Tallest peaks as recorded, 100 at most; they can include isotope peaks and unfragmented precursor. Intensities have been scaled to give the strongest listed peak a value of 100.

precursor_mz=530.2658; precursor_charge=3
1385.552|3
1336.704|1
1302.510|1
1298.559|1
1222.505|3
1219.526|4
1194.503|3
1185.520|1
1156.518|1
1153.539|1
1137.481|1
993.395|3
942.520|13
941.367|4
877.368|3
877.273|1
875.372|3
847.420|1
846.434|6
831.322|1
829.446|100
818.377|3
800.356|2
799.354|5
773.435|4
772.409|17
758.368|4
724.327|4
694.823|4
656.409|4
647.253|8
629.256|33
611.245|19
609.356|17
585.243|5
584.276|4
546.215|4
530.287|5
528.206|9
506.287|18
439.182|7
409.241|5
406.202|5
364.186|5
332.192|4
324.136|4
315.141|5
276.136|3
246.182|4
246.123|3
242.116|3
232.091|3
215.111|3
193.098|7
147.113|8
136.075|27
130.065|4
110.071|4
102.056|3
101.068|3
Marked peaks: y7 at 829.446; b8-H2O at 629.256; immonium Y at 136.075; y5 at 609.356; y6 at 772.409; y8 at 942.520; b7-H2O at 528.206; y1 at 147.113; b8 at 647.253; b10-H2O at 799.354; int SYL at 364.186; b7 at 546.215; y2 at 246.182; a3 at 232.091; b10-H2O isotope at 800.356
Call: DGSAGSATIGYSYLVK
Posterior probability: 0.90
Runners-up: none found
Elemental formula: C70H109N17O25; Theoretical neutral mass: 1587.7781 Da; Mass error: -1.6 ppm; Matched intensity: 59%; Source protein: Salivary lipocalin (TSGP1, F6K8G8); Location: 40-55; Measured neutral mass: 1587.776 Da; Order not shown by the fragments: D1-A7, S12-L14

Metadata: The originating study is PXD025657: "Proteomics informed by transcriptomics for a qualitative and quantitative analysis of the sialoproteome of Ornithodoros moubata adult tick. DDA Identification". The sample is from Ornithodoros moubata. Sample conditions: material: saliva; time: adult. Peptides were produced with trypsin as the protease. Data acquired on TripleTOF 6600.